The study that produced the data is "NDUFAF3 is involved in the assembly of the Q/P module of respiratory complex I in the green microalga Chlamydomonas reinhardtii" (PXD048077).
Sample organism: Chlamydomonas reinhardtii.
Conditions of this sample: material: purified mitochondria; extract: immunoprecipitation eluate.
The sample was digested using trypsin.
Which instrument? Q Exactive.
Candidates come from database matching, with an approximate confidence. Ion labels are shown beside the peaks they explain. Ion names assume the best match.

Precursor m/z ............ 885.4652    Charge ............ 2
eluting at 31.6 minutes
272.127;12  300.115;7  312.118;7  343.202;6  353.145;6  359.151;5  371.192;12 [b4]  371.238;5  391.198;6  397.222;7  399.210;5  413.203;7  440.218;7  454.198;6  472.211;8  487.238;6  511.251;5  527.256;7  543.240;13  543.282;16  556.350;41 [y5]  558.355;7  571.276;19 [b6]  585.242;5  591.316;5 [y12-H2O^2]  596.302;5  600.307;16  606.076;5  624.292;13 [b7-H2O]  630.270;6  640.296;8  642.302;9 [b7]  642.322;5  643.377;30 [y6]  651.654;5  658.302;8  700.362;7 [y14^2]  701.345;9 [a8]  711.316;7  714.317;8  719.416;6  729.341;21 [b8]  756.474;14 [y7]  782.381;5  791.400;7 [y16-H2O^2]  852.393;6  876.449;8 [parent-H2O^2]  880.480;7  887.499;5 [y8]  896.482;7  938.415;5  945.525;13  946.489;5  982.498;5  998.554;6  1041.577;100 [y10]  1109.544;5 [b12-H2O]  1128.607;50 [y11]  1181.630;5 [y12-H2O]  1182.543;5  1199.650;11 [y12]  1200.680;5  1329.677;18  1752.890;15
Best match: AVAEAEASPGMLSPAQIK (probable)
PTMs: none | Molecular formula: C76H128N20O26S | Theoretical neutral mass: 1768.9029 Da | Error: +7.3 ppm | Share of listed intensity explained: 53% | Bonds covered: 8 of 17 | Protein match: Uncharacterized protein (CHLRE_02g087600v5, A0A2K3E133) | Residues: 724-741 | Taxon: Chlamydomonas reinhardtii | Measured neutral mass: 1768.916 Da